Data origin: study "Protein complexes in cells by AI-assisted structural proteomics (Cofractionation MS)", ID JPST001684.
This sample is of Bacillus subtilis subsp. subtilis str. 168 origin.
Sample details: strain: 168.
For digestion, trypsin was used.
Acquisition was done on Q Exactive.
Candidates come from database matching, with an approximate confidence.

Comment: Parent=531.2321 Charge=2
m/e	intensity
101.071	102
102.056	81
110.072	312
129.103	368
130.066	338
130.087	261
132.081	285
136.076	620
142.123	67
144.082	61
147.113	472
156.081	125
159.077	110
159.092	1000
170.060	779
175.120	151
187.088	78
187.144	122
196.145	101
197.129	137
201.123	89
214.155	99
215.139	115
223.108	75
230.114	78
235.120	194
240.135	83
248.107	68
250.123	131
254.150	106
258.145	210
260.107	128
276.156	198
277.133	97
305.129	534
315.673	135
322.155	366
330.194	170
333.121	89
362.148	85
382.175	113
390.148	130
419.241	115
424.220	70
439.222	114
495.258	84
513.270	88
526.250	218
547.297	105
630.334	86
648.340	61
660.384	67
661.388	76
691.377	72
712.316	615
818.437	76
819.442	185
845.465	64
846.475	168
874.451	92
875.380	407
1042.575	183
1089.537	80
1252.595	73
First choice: WYGESYEK, very strong, 99%
Modified residues: none; Formula: C50H64N10O16; Theoretical neutral mass: 1060.4502 Da; Source protein: Putative acetyltransferase YjbC (yjbC, O31601); Residues: 164-171; Measured neutral mass: 1060.450 Da; Stretches of unproven order: G3-E4
Interpreted peaks: y1 +K = 147.11; y2 +E = 276.16; y3 +Y = 439.22; y4 +S = 526.25; y6 +GE = 712.32; y7 +Y = 875.38; y1-H2O = 129.10; y1-NH3 = 130.09; y2-H2O = 258.15; a2 = 322.16; imm. E = 102.06; imm. Y = 136.08; imm. W = 159.09